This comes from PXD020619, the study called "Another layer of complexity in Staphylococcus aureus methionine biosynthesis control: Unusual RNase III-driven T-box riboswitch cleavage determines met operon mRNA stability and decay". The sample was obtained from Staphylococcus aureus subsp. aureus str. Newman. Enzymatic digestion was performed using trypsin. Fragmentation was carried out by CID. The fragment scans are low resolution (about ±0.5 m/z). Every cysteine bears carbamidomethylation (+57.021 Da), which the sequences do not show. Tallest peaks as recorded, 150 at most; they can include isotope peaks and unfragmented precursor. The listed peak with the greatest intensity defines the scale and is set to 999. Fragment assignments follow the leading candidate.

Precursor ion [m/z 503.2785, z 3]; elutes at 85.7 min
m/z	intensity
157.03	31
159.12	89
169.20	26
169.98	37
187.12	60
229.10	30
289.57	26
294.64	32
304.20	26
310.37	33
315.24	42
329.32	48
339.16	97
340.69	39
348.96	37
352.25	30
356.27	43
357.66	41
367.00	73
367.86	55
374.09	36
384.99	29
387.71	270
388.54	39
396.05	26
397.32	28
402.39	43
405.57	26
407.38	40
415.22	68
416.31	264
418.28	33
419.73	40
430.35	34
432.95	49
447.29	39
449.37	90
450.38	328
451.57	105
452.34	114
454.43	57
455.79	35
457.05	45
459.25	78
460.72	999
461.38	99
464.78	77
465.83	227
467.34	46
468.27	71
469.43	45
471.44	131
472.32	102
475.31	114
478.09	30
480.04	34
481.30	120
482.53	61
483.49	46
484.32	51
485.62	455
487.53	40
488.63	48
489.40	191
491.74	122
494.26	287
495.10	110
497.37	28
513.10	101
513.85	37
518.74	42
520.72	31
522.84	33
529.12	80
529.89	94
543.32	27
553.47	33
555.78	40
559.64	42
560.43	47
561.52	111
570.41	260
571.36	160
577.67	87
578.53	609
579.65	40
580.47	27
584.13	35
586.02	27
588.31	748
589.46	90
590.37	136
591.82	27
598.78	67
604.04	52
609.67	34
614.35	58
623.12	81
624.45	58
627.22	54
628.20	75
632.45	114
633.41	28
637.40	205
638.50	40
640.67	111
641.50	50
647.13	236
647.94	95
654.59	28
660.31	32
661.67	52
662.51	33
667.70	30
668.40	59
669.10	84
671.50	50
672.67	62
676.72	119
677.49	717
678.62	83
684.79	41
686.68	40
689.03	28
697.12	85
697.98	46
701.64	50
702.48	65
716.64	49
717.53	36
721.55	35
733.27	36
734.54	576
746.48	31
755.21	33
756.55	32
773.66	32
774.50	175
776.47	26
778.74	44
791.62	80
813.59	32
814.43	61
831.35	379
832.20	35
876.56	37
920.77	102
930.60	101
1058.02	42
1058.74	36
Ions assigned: 159.12 -> W immonium; 339.16 -> y6^2; 387.71 -> b6^2; 416.31 -> b7^2; 450.38 -> y4; 451.57 -> y4 iso1; 460.72 -> y8^2; 465.83 -> b8^2; 489.40 -> b4; 529.89 -> b9^2; 570.41 -> b5-H2O; 578.53 -> y5 or b10^2; 588.31 -> b5; 589.46 -> b5 iso1; 677.49 -> y6 or b12^2; 734.54 -> y7; 774.50 -> b6; 831.35 -> b7; 832.20 -> b7 iso1; 920.77 -> y8; 930.60 -> b8
Call: QCSIVWGVQPVVK[Label:13C(6)15N(2)]
Posterior probability: 99%
Close rivals: none close
Mods: a heavy SILAC label on K13; Formula: C62[13C]6H110N16[15N]2O18S; Share of listed intensity explained: 45%; Backbone bonds with an ion: 6 of 12; Organism: Staphylococcus aureus; Observed mass: 1506.814 Da